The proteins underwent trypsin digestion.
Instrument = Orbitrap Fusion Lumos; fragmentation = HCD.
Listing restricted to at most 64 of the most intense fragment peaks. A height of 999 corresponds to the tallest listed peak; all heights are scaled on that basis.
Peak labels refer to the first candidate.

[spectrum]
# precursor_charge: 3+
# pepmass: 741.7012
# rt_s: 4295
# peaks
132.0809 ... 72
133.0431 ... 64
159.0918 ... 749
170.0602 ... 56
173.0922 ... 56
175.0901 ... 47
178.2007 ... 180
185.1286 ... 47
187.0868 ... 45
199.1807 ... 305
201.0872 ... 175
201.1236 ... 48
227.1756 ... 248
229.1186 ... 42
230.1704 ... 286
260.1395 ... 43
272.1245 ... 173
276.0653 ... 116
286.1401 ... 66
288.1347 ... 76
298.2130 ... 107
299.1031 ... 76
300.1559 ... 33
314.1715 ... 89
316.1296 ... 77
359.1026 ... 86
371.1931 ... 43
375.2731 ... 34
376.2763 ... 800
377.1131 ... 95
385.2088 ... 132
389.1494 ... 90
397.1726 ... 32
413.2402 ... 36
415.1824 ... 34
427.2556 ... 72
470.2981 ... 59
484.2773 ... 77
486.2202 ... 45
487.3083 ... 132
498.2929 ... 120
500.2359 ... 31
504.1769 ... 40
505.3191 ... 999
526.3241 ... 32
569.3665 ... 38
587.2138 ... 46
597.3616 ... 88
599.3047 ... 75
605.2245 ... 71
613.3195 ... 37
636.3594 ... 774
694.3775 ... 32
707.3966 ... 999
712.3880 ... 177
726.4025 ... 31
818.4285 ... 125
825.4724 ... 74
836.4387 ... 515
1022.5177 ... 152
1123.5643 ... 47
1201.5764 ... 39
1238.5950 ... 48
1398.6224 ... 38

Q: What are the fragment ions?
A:
376.2763,y1+
505.3191,y2+
636.3594,y3+
707.3966,y4+
836.4387,y5+
1022.5177,y6+
1123.5643,y7+
1238.5950,y8+
1398.6224,y9+
227.1756,b2+
298.2130,b3+
427.2556,b4+
498.2929,b5+
597.3616,b6+
712.3880,b7+
825.4724,b8+
1201.5764,b11+
487.3083,y2-H2O+
818.4285,y5-H2O+
694.3775,b7-H2O+
199.1807,a2+
470.2981,a5+
569.3665,a6+
173.0922,int AE-CO
185.1286,int LA
201.0872,int AE
201.1236,int DL-CO
229.1186,int DL
260.1395,int TW-CO
272.1245,int AEA
276.0653,int C(+57.02)D
286.1401,int AVD
288.1347,int TW
300.1559,int EAV
314.1715,int LAE
316.1296,int WE
359.1026,int C(+57.02)DT-H2O
371.1931,int AEAV
377.1131,int C(+57.02)DT
385.2088,int LAEA
389.1494,int DLC(+57.02)
415.1824,int EAVD
504.1769,int DLC(+57.02)D
133.0431,imm. C(cam)
159.0918,imm. W
230.1704,intact tag

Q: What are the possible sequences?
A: LLAEAVDLC(+57.02)DTWEAMEK(+229.16) - 99%